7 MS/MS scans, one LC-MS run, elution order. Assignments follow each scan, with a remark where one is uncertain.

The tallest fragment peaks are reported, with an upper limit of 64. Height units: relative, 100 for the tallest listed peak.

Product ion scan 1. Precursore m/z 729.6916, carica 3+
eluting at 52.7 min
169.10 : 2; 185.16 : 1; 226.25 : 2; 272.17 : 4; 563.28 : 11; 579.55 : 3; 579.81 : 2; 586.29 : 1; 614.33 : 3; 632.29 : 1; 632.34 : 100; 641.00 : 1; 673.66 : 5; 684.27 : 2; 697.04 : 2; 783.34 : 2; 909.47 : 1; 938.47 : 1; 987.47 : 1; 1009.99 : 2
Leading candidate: PAPAYHDKPVQSLVTGSS(ph)PR (50%) or PAPAYHDKPVQSLVTGS(ph)SPR (10%)
Localization is not certain.
Precursor neutral mass: 2186.053 Da
Assigned peaks (first sequence):
169.10 : 2 b2; 185.16 : 1 unassigned; 226.25 : 2 unassigned; 272.17 : 4 y2; 563.28 : 11 unassigned; 579.55 : 3 unassigned; 579.81 : 2 unassigned; 586.29 : 1 y6-H3PO4; 614.33 : 3 unassigned; 632.29 : 1 unassigned; 632.34 : 100 unassigned; 641.00 : 1 unassigned; 673.66 : 5 y18 3+; 684.27 : 2 y6; 697.04 : 2 precursor-H3PO4 3+; 783.34 : 2 y7; 909.47 : 1 b18-H3PO4 2+; 938.47 : 1 unassigned; 987.47 : 1 unassigned; 1009.99 : 2 y18 2+

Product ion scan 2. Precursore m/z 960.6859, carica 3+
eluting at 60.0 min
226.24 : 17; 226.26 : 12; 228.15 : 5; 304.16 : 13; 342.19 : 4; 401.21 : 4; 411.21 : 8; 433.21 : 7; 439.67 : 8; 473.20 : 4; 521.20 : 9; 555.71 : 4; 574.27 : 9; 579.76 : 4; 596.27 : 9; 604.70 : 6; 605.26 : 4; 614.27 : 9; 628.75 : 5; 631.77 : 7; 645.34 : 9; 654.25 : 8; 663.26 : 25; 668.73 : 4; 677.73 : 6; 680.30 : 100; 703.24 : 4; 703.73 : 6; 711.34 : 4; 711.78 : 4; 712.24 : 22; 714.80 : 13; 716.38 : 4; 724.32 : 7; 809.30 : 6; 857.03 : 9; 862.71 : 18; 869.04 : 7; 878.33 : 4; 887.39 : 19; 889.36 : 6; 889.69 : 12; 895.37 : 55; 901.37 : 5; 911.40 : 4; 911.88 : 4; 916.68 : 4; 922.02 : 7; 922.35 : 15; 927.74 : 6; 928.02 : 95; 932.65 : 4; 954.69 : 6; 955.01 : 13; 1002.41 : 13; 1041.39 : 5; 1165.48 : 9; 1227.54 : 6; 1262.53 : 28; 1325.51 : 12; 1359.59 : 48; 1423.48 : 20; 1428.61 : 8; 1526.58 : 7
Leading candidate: RANS(ph)YHS(ph)YSQS(ph)PPYDYQYEER (95%)
Modified residues: phosphorylation on S4, phosphorylation on S7 and phosphorylation on S11 | Chemical formula: C116H161N32O49P3 | Calculated monoisotopic mass: 2879.0303 Da | Bonds covered: 13 of 20 | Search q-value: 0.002 | Precursor neutral mass: 2879.036 Da | Order not shown by the fragments: R1-A2, S4-H6, S7-Q10, E20-R21
Assigned peaks:
226.24 : 17 unassigned; 226.26 : 12 unassigned; 228.15 : 5 b2; 304.16 : 13 y2; 342.19 : 4 b3; 401.21 : 4 unassigned; 411.21 : 8 b4-H3PO4; 433.21 : 7 y3; 439.67 : 8 b7-H3PO4 2+; 473.20 : 4 internal PPYD; 521.20 : 9 b8-H3PO4 2+; 555.71 : 4 unassigned; 574.27 : 9 b5-H3PO4; 579.76 : 4 unassigned; 596.27 : 9 y4; 604.70 : 6 b9-H2O 2+; 605.26 : 4 unassigned; 614.27 : 9 unassigned; 628.75 : 5 b10-H3PO4 2+; 631.77 : 7 y9 2+; 645.34 : 9 unassigned; 654.25 : 8 b5-H2O; 663.26 : 25 unassigned; 668.73 : 4 b10-H2O 2+; 677.73 : 6 b10 2+; 680.30 : 100 y10 2+; 703.24 : 4 unassigned; 703.73 : 6 unassigned; 711.34 : 4 b6-H3PO4; 711.78 : 4 unassigned; 712.24 : 22 b11-H3PO4 2+; 714.80 : 13 y11-H3PO4 2+; 716.38 : 4 unassigned; 724.32 : 7 y5; 809.30 : 6 b6; 857.03 : 9 unassigned; 862.71 : 18 unassigned; 869.04 : 7 unassigned; 878.33 : 4 b7-H3PO4; 887.39 : 19 y6; 889.36 : 6 unassigned; 889.69 : 12 unassigned; 895.37 : 55 unassigned; 901.37 : 5 unassigned; 911.40 : 4 unassigned; 911.88 : 4 unassigned; 916.68 : 4 unassigned; 922.02 : 7 unassigned; 922.35 : 15 unassigned; 927.74 : 6 unassigned; 928.02 : 95 precursor-H3PO4 3+; 932.65 : 4 unassigned; 954.69 : 6 precursor-H2O 3+; 955.01 : 13 precursor-NH3 3+; 1002.41 : 13 y7; 1041.39 : 5 b8-H3PO4; 1165.48 : 9 y8; 1227.54 : 6 unassigned; 1262.53 : 28 y9; 1325.51 : 12 unassigned; 1359.59 : 48 y10; 1423.48 : 20 b11-H3PO4; 1428.61 : 8 y11-H3PO4; 1526.58 : 7 y11

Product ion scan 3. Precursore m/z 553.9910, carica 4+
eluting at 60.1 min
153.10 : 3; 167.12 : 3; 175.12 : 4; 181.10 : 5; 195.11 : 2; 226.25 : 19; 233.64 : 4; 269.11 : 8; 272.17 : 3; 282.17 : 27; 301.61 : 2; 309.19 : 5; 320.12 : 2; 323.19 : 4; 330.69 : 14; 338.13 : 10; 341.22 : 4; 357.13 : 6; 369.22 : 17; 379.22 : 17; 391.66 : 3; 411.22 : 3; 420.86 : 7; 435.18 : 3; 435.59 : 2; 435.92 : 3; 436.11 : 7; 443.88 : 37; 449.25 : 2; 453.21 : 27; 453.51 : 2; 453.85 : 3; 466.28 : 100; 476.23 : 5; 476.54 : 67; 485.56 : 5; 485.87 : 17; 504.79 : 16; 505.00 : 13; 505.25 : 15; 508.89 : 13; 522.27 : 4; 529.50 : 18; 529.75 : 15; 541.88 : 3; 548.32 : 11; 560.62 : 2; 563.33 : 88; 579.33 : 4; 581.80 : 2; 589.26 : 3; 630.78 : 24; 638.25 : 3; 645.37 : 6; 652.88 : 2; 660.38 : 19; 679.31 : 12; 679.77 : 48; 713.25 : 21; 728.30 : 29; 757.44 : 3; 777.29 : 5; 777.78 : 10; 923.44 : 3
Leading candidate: HMS(ph)PPT(ph)PPKAAT(ph)PPPPPPR (99%)
Modified residues: phosphorylation on S3, phosphorylation on T6 and phosphorylation on T12 | Chemical formula: C90H144N25O32P3S | Calculated monoisotopic mass: 2211.9343 Da | Bonds covered: 10 of 18 | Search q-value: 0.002 | Precursor neutral mass: 2211.935 Da | Order not shown by the fragments: H1-M2, P4-A11
Assigned peaks:
153.10 : 3 unassigned; 167.12 : 3 internal PP-CO; 175.12 : 4 y1; 181.10 : 5 unassigned; 195.11 : 2 internal PP; 226.25 : 19 unassigned; 233.64 : 4 y4 2+; 269.11 : 8 b2; 272.17 : 3 y2; 282.17 : 27 y5 2+; 301.61 : 2 unassigned; 309.19 : 5 unassigned; 320.12 : 2 unassigned; 323.19 : 4 unassigned; 330.69 : 14 y6 2+; 338.13 : 10 b3-H3PO4; 341.22 : 4 unassigned; 357.13 : 6 b6-H3PO4 2+; 369.22 : 17 y3; 379.22 : 17 y7 2+; 391.66 : 3 unassigned; 411.22 : 3 unassigned; 420.86 : 7 unassigned; 435.18 : 3 b4-H3PO4; 435.59 : 2 unassigned; 435.92 : 3 unassigned; 436.11 : 7 b3; 443.88 : 37 unassigned; 449.25 : 2 y4-NH3; 453.21 : 27 unassigned; 453.51 : 2 unassigned; 453.85 : 3 unassigned; 466.28 : 100 y4; 476.23 : 5 unassigned; 476.54 : 67 unassigned; 485.56 : 5 unassigned; 485.87 : 17 unassigned; 504.79 : 16 unassigned; 505.00 : 13 unassigned; 505.25 : 15 unassigned; 508.89 : 13 unassigned; 522.27 : 4 unassigned; 529.50 : 18 precursor-H3PO4 4+; 529.75 : 15 precursor-H3PO4 4+ isotope; 541.88 : 3 unassigned; 548.32 : 11 unassigned; 560.62 : 2 unassigned; 563.33 : 88 y5; 579.33 : 4 unassigned; 581.80 : 2 unassigned; 589.26 : 3 b11-H3PO4 2+; 630.78 : 24 unassigned; 638.25 : 3 b11 2+; 645.37 : 6 unassigned; 652.88 : 2 y13-H3PO4 2+; 660.38 : 19 y6; 679.31 : 12 unassigned; 679.77 : 48 b12-H3PO4 2+; 713.25 : 21 b6-H3PO4; 728.30 : 29 b13-H3PO4 2+; 757.44 : 3 y7; 777.29 : 5 b13 2+; 777.78 : 10 unassigned; 923.44 : 3 unassigned

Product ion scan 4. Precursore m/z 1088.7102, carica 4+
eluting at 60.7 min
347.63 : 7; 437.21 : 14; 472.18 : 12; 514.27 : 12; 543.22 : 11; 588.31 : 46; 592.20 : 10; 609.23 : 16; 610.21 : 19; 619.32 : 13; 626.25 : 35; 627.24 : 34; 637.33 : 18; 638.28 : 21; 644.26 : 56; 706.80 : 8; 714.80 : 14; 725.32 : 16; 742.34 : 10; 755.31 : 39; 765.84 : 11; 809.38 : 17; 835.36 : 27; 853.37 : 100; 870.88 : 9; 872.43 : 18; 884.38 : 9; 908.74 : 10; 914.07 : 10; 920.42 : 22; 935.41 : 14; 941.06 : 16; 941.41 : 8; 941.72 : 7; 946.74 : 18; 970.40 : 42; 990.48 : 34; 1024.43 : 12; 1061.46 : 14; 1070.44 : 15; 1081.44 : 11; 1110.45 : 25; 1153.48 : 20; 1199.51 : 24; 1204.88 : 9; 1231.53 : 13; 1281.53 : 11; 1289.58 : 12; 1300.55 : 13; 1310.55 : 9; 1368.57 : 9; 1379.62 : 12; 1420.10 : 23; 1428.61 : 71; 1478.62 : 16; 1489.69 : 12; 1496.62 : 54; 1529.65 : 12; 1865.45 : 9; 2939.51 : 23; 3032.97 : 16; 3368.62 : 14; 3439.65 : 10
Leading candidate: NNQDATPPGEEQSQPPNQSIGN(deam)GGDDFQTQTQSQS(ph)PSQTR (85%)
Modified residues: deamidation on N22 and phosphorylation on S35 | Chemical formula: C171H264N55O77P | Calculated monoisotopic mass: 4350.8171 Da | Bonds covered: 14 of 39 | Precursor neutral mass: 4350.812 Da | Order not shown by the fragments: N1-D4, P7-E10, P15-I20, G21-Q28, T29-Q30, T31-Q32, S33-Q34, P36-R40
Assigned peaks:
347.63 : 7 unassigned; 437.21 : 14 internal QPPN; 472.18 : 12 b4; 514.27 : 12 unassigned; 543.22 : 11 b5; 588.31 : 46 y5; 592.20 : 10 unassigned; 609.23 : 16 unassigned; 610.21 : 19 unassigned; 619.32 : 13 unassigned; 626.25 : 35 b6-H2O; 627.24 : 34 b6-NH3; 637.33 : 18 internal PPNQSI; 638.28 : 21 internal PPGEEQ; 644.26 : 56 b6; 706.80 : 8 unassigned; 714.80 : 14 y12 2+; 725.32 : 16 unassigned; 742.34 : 10 unassigned; 755.31 : 39 y6; 765.84 : 11 unassigned; 809.38 : 17 unassigned; 835.36 : 27 unassigned; 853.37 : 100 unassigned; 870.88 : 9 unassigned; 872.43 : 18 y8-H3PO4; 884.38 : 9 unassigned; 908.74 : 10 unassigned; 914.07 : 10 unassigned; 920.42 : 22 unassigned; 935.41 : 14 unassigned; 941.06 : 16 unassigned; 941.41 : 8 unassigned; 941.72 : 7 unassigned; 946.74 : 18 unassigned; 970.40 : 42 y8; 990.48 : 34 unassigned; 1024.43 : 12 b10; 1061.46 : 14 y20-H3PO4 2+; 1070.44 : 15 unassigned; 1081.44 : 11 y9-NH3; 1110.45 : 25 y20 2+; 1153.48 : 20 b11; 1199.51 : 24 y10; 1204.88 : 9 unassigned; 1231.53 : 13 unassigned; 1281.53 : 11 b12; 1289.58 : 12 unassigned; 1300.55 : 13 unassigned; 1310.55 : 9 y11-NH3; 1368.57 : 9 b13; 1379.62 : 12 y26-H3PO4 2+; 1420.10 : 23 y26-NH3 2+; 1428.61 : 71 y12; 1478.62 : 16 b14-H2O; 1489.69 : 12 unassigned; 1496.62 : 54 b14; 1529.65 : 12 unassigned; 1865.45 : 9 unassigned; 2939.51 : 23 unassigned; 3032.97 : 16 unassigned; 3368.62 : 14 unassigned; 3439.65 : 10 unassigned

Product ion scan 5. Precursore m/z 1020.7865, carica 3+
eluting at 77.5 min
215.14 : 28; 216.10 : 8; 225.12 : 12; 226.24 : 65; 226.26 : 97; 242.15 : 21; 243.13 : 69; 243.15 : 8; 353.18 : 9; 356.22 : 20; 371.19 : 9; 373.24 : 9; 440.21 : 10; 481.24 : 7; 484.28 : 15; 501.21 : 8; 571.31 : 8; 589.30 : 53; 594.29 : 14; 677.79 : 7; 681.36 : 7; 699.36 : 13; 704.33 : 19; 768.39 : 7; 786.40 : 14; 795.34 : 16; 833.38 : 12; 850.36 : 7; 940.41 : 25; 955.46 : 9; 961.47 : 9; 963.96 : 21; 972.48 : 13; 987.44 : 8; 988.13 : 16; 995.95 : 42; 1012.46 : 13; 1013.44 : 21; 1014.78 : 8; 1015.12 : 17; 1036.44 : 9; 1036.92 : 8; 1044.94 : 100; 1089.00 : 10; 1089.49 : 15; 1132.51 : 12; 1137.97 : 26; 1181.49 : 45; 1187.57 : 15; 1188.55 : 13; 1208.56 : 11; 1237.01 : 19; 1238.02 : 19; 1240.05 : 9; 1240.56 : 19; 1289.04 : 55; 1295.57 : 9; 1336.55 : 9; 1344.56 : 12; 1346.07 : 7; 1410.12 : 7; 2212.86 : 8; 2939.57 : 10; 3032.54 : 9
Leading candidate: IELQSQSWPM(ox)QQS(ph)FSPEKEN(deam)GQTGAR (90%)
Modified residues: oxidation on M10, phosphorylation on S13 and deamidation on N20 | Chemical formula: C126H195N36O49PS | Calculated monoisotopic mass: 3059.3332 Da | Bonds covered: 12 of 25 | Precursor neutral mass: 3059.338 Da | Order not shown by the fragments: I1-E2, P9-S15, P16-E17, G21-R26
Assigned peaks:
215.14 : 28 a2; 216.10 : 8 internal QS; 225.12 : 12 b2-H2O; 226.24 : 65 unassigned; 226.26 : 97 unassigned; 242.15 : 21 internal LQ; 243.13 : 69 b2; 243.15 : 8 unassigned; 353.18 : 9 internal ELQ-H2O; 356.22 : 20 b3; 371.19 : 9 internal ELQ; 373.24 : 9 unassigned; 440.21 : 10 unassigned; 481.24 : 7 y9 2+; 484.28 : 15 b4; 501.21 : 8 internal PM(ox)QQ; 571.31 : 8 b5; 589.30 : 53 y6; 594.29 : 14 y11 2+; 677.79 : 7 unassigned; 681.36 : 7 b6-H2O; 699.36 : 13 b6; 704.33 : 19 y7; 768.39 : 7 b7-H2O; 786.40 : 14 b7; 795.34 : 16 unassigned; 833.38 : 12 y8; 850.36 : 7 y15-NH3 2+; 940.41 : 25 unassigned; 955.46 : 9 b8-NH3; 961.47 : 9 y9; 963.96 : 21 unassigned; 972.48 : 13 b8; 987.44 : 8 unassigned; 988.13 : 16 precursor-H3PO4 3+; 995.95 : 42 y18-H3PO4 2+; 1012.46 : 13 unassigned; 1013.44 : 21 unassigned; 1014.78 : 8 precursor-H2O 3+; 1015.12 : 17 precursor-NH3 3+; 1036.44 : 9 unassigned; 1036.92 : 8 unassigned; 1044.94 : 100 y18 2+; 1089.00 : 10 y19-H3PO4 2+; 1089.49 : 15 y19-H3PO4 2+ isotope; 1132.51 : 12 y20-H3PO4 2+; 1137.97 : 26 y19 2+; 1181.49 : 45 y20 2+; 1187.57 : 15 y11; 1188.55 : 13 unassigned; 1208.56 : 11 unassigned; 1237.01 : 19 y21-NH3 2+; 1238.02 : 19 unassigned; 1240.05 : 9 y22-H3PO4 2+; 1240.56 : 19 y22-H3PO4 2+ isotope; 1289.04 : 55 y22 2+; 1295.57 : 9 unassigned; 1336.55 : 9 unassigned; 1344.56 : 12 y23-NH3 2+; 1346.07 : 7 unassigned; 1410.12 : 7 unassigned; 2212.86 : 8 unassigned; 2939.57 : 10 unassigned; 3032.54 : 9 unassigned

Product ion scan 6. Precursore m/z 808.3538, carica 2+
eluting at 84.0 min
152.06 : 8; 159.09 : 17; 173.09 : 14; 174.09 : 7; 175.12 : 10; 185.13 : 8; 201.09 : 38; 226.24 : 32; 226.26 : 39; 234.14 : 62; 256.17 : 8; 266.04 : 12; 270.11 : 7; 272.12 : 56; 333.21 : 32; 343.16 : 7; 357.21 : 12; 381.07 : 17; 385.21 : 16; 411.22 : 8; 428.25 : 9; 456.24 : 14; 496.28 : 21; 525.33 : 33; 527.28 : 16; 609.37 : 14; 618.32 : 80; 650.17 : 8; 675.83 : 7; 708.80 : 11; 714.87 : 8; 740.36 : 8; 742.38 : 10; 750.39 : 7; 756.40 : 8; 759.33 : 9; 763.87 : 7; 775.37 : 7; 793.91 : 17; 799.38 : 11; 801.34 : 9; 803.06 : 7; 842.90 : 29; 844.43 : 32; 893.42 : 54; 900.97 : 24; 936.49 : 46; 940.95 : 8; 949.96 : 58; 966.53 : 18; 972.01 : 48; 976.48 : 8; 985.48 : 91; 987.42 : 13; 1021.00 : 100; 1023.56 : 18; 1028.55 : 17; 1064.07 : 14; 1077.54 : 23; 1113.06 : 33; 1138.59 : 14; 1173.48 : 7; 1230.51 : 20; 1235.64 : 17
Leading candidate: NC(triox)DPDGPLM(ox)LYVSK (90%)
Modified residues: trioxidation on C2 and oxidation on M9 | Chemical formula: C67H106N16O26S2 | Calculated monoisotopic mass: 1614.6906 Da | Bonds covered: 8 of 13 | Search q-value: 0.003 | Precursor neutral mass: 1614.693 Da | Order not shown by the fragments: N1-C2, P4-D5, P7-L8, M9-L10, S13-K14
Assigned peaks:
152.06 : 8 unassigned; 159.09 : 17 unassigned; 173.09 : 14 unassigned; 174.09 : 7 unassigned; 175.12 : 10 unassigned; 185.13 : 8 unassigned; 201.09 : 38 unassigned; 226.24 : 32 unassigned; 226.26 : 39 unassigned; 234.14 : 62 y2; 256.17 : 8 unassigned; 266.04 : 12 b2; 270.11 : 7 internal PDG; 272.12 : 56 unassigned; 333.21 : 32 y3; 343.16 : 7 unassigned; 357.21 : 12 unassigned; 381.07 : 17 b3; 385.21 : 16 unassigned; 411.22 : 8 unassigned; 428.25 : 9 unassigned; 456.24 : 14 unassigned; 496.28 : 21 y4; 525.33 : 33 unassigned; 527.28 : 16 unassigned; 609.37 : 14 unassigned; 618.32 : 80 y11 2+; 650.17 : 8 b6; 675.83 : 7 y12 2+; 708.80 : 11 unassigned; 714.87 : 8 unassigned; 740.36 : 8 unassigned; 742.38 : 10 unassigned; 750.39 : 7 unassigned; 756.40 : 8 y6; 759.33 : 9 unassigned; 763.87 : 7 unassigned; 775.37 : 7 unassigned; 793.91 : 17 unassigned; 799.38 : 11 unassigned; 801.34 : 9 unassigned; 803.06 : 7 unassigned; 842.90 : 29 unassigned; 844.43 : 32 unassigned; 893.42 : 54 unassigned; 900.97 : 24 unassigned; 936.49 : 46 unassigned; 940.95 : 8 unassigned; 949.96 : 58 unassigned; 966.53 : 18 y8; 972.01 : 48 unassigned; 976.48 : 8 unassigned; 985.48 : 91 unassigned; 987.42 : 13 unassigned; 1021.00 : 100 unassigned; 1023.56 : 18 y9; 1028.55 : 17 unassigned; 1064.07 : 14 unassigned; 1077.54 : 23 unassigned; 1113.06 : 33 unassigned; 1138.59 : 14 unassigned; 1173.48 : 7 unassigned; 1230.51 : 20 unassigned; 1235.64 : 17 y11

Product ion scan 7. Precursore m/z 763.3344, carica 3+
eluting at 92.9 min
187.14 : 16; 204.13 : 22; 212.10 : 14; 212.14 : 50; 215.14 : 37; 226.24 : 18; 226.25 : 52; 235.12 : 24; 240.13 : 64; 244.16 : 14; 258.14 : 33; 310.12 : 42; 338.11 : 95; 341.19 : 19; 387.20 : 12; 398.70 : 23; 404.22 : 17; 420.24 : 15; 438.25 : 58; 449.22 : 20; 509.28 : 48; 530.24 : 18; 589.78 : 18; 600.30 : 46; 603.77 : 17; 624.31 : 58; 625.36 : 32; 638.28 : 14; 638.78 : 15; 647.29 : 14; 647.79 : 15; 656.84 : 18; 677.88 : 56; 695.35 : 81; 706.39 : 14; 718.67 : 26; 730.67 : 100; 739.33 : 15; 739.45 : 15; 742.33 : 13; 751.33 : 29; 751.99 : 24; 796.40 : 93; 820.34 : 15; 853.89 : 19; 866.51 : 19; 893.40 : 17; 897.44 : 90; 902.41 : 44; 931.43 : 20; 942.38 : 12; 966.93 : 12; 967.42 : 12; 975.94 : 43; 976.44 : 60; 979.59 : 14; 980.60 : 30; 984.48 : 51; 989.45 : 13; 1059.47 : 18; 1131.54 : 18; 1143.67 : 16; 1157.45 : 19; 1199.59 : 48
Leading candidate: S(ph)GIFPHFGSM(ox)FSTTADAPHGK (98%)
Modified residues: phosphorylation on S1 and oxidation on M10 | Chemical formula: C99H143N26O33PS | Calculated monoisotopic mass: 2286.9769 Da | Bonds covered: 13 of 20 | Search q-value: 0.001 | Precursor neutral mass: 2286.981 Da | Order not shown by the fragments: S1-I3, H6-M10, G20-K21
Assigned peaks:
187.14 : 16 unassigned; 204.13 : 22 y2; 212.10 : 14 unassigned; 212.14 : 50 unassigned; 215.14 : 37 unassigned; 226.24 : 18 unassigned; 226.25 : 52 unassigned; 235.12 : 24 internal PH; 240.13 : 64 b3-H3PO4; 244.16 : 14 unassigned; 258.14 : 33 unassigned; 310.12 : 42 a3; 338.11 : 95 b3; 341.19 : 19 y3; 387.20 : 12 b4-H3PO4; 398.70 : 23 y8 2+; 404.22 : 17 unassigned; 420.24 : 15 y4-H2O; 438.25 : 58 y4; 449.22 : 20 y9 2+; 509.28 : 48 y5; 530.24 : 18 b10-H3PO4 2+; 589.78 : 18 unassigned; 600.30 : 46 unassigned; 603.77 : 17 b11-H3PO4 2+; 624.31 : 58 y6; 625.36 : 32 unassigned; 638.28 : 14 unassigned; 638.78 : 15 unassigned; 647.29 : 14 b12-H3PO4 2+; 647.79 : 15 unassigned; 656.84 : 18 unassigned; 677.88 : 56 unassigned; 695.35 : 81 y7; 706.39 : 14 unassigned; 718.67 : 26 unassigned; 730.67 : 100 precursor-H3PO4 3+; 739.33 : 15 unassigned; 739.45 : 15 unassigned; 742.33 : 13 unassigned; 751.33 : 29 unassigned; 751.99 : 24 unassigned; 796.40 : 93 y8; 820.34 : 15 unassigned; 853.89 : 19 y16 2+; 866.51 : 19 unassigned; 893.40 : 17 y17-H2O 2+; 897.44 : 90 y9; 902.41 : 44 y17 2+; 931.43 : 20 unassigned; 942.38 : 12 unassigned; 966.93 : 12 y18-H2O 2+; 967.42 : 12 y18-NH3 2+; 975.94 : 43 y18 2+; 976.44 : 60 y18 2+ isotope; 979.59 : 14 unassigned; 980.60 : 30 unassigned; 984.48 : 51 y10; 989.45 : 13 unassigned; 1059.47 : 18 b10-H3PO4; 1131.54 : 18 y11; 1143.67 : 16 unassigned; 1157.45 : 19 b10; 1199.59 : 48 unassigned

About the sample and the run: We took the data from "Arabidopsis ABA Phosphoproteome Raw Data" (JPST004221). Sampled organism(s): Arabidopsis thaliana. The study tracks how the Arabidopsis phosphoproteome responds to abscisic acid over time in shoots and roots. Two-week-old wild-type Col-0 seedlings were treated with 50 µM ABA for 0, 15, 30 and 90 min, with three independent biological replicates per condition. Experimental condition: strain: Col-0; genotype: wild type; material: root; treatment: abscisic acid (ABA); dose: 50 µM; time: 0 min; extract: phosphopeptide enrichment (HAMMOC). For digestion, trypsin was used. MS/MS on Q Exactive, fragmentation by HCD.